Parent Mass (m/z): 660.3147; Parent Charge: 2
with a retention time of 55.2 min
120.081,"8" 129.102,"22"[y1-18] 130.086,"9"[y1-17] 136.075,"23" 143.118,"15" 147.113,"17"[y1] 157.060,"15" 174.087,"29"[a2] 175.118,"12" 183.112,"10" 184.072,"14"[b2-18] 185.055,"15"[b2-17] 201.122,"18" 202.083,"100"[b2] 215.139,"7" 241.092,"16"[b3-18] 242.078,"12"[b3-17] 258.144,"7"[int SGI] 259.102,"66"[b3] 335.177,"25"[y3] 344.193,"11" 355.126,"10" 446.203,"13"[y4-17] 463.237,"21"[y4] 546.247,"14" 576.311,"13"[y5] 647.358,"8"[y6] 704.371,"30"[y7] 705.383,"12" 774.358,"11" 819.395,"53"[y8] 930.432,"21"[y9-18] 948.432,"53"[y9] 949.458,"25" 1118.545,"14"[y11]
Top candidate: NSGIEN(+0.98)GALQGMK 0.99
Precursor error: -2.9 ppm; Intensity explained: 75%; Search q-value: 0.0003; Organism: Rattus norvegicus; Measured neutral mass: 1318.615 Da

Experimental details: The sample material stems from Rattus norvegicus. The proteins were cleaved with trypsin. The measurements were made on Q Exactive.